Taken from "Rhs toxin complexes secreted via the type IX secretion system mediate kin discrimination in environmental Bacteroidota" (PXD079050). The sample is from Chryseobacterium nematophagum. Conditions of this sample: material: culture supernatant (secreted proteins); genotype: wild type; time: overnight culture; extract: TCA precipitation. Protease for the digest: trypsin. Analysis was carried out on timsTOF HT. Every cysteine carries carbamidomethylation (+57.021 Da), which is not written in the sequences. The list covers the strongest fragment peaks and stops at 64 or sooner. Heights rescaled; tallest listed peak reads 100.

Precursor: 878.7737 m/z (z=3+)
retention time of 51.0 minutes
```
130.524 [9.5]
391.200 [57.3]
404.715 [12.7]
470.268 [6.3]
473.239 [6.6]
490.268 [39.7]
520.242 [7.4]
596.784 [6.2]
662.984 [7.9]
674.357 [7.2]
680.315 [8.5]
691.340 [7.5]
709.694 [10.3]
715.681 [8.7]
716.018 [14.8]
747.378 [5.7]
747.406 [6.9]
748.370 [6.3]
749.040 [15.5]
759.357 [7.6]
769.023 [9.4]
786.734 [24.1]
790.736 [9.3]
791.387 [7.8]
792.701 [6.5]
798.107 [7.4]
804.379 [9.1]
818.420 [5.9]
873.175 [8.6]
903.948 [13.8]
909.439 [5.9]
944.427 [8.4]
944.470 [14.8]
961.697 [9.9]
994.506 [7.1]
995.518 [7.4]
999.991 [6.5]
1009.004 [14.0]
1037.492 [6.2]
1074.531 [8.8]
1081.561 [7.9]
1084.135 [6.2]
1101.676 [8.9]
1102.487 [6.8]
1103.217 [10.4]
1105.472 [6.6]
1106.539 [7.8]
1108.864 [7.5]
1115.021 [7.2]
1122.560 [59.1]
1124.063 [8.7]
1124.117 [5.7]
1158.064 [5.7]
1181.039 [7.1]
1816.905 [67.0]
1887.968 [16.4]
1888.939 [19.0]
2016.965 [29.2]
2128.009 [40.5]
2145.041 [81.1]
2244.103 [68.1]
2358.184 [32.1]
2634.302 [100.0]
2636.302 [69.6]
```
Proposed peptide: NYIVQEAPIMEPELQ[Deamidated]AKFPEMR
ID confidence: uncertain, 40%
Observed mass: 2633.299 Da
Assignments: b3 391.200; b4-17 473.239; b4 490.268; b6 747.378; b7 818.420; y16^2+ 944.470; y17-18^2+ 999.991; y17^2+ 1009.004; y19^2+ 1122.560; y15 1816.905; y16 1887.968; y17 2016.965; y18-17 2128.009; y18 2145.041; y19 2244.103; precursor 2634.302